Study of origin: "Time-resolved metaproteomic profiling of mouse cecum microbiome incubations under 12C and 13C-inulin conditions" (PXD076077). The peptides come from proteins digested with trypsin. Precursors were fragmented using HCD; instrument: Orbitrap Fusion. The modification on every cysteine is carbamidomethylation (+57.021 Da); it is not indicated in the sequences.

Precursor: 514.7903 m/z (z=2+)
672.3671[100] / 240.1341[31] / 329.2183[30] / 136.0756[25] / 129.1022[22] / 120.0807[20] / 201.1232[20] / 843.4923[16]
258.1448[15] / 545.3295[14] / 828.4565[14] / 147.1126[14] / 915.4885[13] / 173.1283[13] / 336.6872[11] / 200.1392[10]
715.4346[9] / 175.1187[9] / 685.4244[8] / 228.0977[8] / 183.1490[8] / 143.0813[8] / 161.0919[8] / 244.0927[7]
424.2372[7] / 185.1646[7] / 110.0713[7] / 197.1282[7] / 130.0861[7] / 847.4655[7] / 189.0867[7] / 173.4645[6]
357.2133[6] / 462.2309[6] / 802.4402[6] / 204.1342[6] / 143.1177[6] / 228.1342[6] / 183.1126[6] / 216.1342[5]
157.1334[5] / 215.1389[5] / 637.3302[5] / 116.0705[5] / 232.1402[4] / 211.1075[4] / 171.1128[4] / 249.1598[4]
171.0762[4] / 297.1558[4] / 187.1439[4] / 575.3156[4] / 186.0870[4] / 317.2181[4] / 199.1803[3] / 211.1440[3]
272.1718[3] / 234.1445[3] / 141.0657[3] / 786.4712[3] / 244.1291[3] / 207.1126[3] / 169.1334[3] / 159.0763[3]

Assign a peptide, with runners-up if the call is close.
ISGVPITEGR
P(correct): 99%
Lower-ranked matches: n/a

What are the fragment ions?
internal VP-CO at 169.1334; a2 at 173.1283; y1 at 175.1187; b2-H2O at 183.1126; internal PI-CO at 183.1490; internal IT-CO at 187.1439; internal VP at 197.1282; b2 at 201.1232; internal PI at 211.1440; internal IT at 215.1389; y2 at 232.1402; b3-H2O at 240.1341; internal SGV at 244.1291; b3 at 258.1448; a4 at 329.2183; y6++ at 336.6872; b4 at 357.2133; y4 at 462.2309; y5 at 575.3156; y6 at 672.3671; y8 at 828.4565; y9 at 915.4885

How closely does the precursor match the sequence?
The deviation from the calculated m/z of 514.7904 is -0.2 ppm.